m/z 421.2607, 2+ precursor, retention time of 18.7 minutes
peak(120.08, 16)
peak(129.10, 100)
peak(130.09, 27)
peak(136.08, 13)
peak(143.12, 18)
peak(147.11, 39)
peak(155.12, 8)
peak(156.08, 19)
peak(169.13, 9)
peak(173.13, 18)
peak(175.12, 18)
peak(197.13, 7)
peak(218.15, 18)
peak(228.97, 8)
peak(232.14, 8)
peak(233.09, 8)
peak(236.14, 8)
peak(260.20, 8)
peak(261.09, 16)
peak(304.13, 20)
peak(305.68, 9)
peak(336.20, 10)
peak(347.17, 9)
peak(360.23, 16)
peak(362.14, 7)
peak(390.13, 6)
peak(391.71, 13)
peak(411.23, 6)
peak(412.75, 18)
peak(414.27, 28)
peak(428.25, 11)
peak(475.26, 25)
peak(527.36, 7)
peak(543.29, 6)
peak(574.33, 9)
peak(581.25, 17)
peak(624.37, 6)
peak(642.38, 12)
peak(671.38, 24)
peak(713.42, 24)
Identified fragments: 147.11 [y1 +K]; 218.15 [y2 +A]; 414.27 [y4 +PV]; 527.36 [y5 +I]; 642.38 [y6 +D]; 713.42 [y7 +A]; 428.25 [b4]; 624.37 [b6 +PV]; 129.10 [y1-H2O]; 130.09 [y1-NH3]; 411.23 [b4-NH3]; 412.75 [precursor-NH3^2]
Peptide matches:
  KADIPVAK, probability 0.99
Modified residues: none
Calculated monoisotopic mass: 840.5069 Da
Precursor mass error: -0.1 ppm
Explained intensity: 46%
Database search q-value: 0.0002
Order taken from the database: P5-V6

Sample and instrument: Recorded for this sample: organism: Metallosphaera javensis and Candidatus Micrarchaeota ARM-1; material: whole cells; treatment: co-culture with symbiont ARM-1. Proteolysis was carried out with trypsin. These are HCD spectra acquired on Orbitrap Exploris 480.